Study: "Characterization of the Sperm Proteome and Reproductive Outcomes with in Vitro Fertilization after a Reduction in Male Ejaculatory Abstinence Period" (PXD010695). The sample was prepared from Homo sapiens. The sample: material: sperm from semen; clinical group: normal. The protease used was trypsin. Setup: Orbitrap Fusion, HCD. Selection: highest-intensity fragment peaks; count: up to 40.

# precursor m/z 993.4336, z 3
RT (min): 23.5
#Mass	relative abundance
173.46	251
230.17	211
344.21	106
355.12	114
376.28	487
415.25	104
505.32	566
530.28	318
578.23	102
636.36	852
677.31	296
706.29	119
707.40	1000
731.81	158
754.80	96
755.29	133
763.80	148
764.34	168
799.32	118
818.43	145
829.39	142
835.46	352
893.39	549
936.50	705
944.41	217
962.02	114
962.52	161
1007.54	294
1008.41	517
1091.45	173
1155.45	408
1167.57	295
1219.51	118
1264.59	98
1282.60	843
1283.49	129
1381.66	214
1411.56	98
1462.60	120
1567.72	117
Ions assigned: 707.40 is y(4), 636.36 is y(3), 1282.60 is y(9), 936.50 is y(6), 505.32 is y(2), 893.39 is b(6), 1008.41 is b(7), 376.28 is y(1), 1155.45 is b(8), 835.46 is y(5), 530.28 is b(3), 677.31 is b(4), 1167.57 is y(8), 1007.54 is y(7), 944.41 is b(7)-CH4SO, 1381.66 is y(10), 230.17 is whole tag, 1091.45 is b(8)-CH4SO, 764.34 is b(5), 818.43 is y(5)-NH3, 829.39 is b(6)-CH4SO, 1462.60 is b(11)-CH4SO, 1219.51 is b(9)-CH4SO, 1567.72 is y(12), 344.21 is b(1), 415.25 is b(2), 1264.59 is y(9)-H2O, 1411.56 is b(10)
First choice: (+229.16)-NADM(+15.99)SEDM(+15.99)QQDAVDC(+57.02)ATQAMEK(+229.16)
Probability: 99%
Mods: a TMT 6/10/11-plex tag on the N-terminus, oxidation on M4, oxidation on M8, carbamidomethylation on C15 and a TMT 6/10/11-plex tag on K22
Theoretical neutral mass: 2977.2815 Da
Mass error: -0.9 ppm
Backbone bonds with an ion: 19 of 21
Residues the ladder does not order: D11-A12